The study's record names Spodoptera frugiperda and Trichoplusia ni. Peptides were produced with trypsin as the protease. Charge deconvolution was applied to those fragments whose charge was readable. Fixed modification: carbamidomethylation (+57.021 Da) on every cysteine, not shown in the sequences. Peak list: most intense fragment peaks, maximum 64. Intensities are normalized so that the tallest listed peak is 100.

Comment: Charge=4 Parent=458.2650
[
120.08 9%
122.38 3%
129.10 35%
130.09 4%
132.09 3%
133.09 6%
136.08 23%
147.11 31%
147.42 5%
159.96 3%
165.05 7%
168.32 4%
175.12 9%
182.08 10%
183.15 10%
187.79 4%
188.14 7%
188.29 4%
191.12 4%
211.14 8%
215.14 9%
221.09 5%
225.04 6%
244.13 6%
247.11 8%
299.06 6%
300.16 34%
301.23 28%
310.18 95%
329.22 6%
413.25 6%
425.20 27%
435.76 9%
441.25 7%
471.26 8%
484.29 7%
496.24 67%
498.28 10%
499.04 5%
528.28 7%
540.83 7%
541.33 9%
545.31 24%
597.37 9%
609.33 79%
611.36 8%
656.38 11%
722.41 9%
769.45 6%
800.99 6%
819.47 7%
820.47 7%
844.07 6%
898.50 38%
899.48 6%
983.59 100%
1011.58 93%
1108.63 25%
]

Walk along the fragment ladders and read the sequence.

For the precursor at m/z 458.2650 in charge state 4+, the neutral mass is 1829.031 Da.

Starting from water plus a proton (19.018), the y series reads from the C-terminus:
y1 147.11: +128.09 = K
y2 310.18: +163.07 = Y
y3 425.20: +115.02 = D
y4 496.24: +71.04 = A
y5 609.33: +113.09 = L/I
y6 722.41: +113.08 = L/I
y7 819.47: +97.06 = P
Gap between the last y ion and the whole peptide (MH+): 1010.57 = a gap that this step does not resolve

b-ion ladder, read starting at the N-terminus, from a single proton (1.007):
b2 244.13: +243.12 = a mass that would fit D + K, or R + S
b ion 471.26: +227.13 = a mass that would fit A + R, or L/I + N, or Q + V
b ion 528.28: +57.02 = G
b ion 656.38: +128.10 = K
b ion 769.45: +113.07 = L/I
b ion 898.50: +129.05 = E
b ion 1011.58: +113.08 = L/I
b ion 1108.63: +97.05 = P

Together the steps give {243.12}{227.13}GKLELPLLADYK, with each open stretch written as its mass. Leu and Ile weigh the same, so both are written L.

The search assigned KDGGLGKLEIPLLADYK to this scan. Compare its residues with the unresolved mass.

KD weighs 243.122, for the gap of 243.12.
GGL weighs 227.127, for the gap of 227.13.
Calculated mass 1829.030 Da; observed 1829.031 Da.

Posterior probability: 0.99
Fragment assignments: 129.10 -> y1-H2O, 130.09 -> y1-NH3, 136.08 -> immonium Y, 147.11 -> y1, 183.15 -> internal IP-CO, 211.14 -> internal IP, 244.13 -> b2, 300.16 -> internal LAD, 310.18 -> y2, 425.20 -> y3, 441.25 -> b9-NH3²⁺, 471.26 -> b5, 496.24 -> y4, 528.28 -> b6, 609.33 -> y5, 611.36 -> b12²⁺, 656.38 -> b7, 722.41 -> y6, 769.45 -> b8, 819.47 -> y7, 820.47 -> y7 13C, 898.50 -> b9, 983.59 -> a10, 1011.58 -> b10, 1108.63 -> b11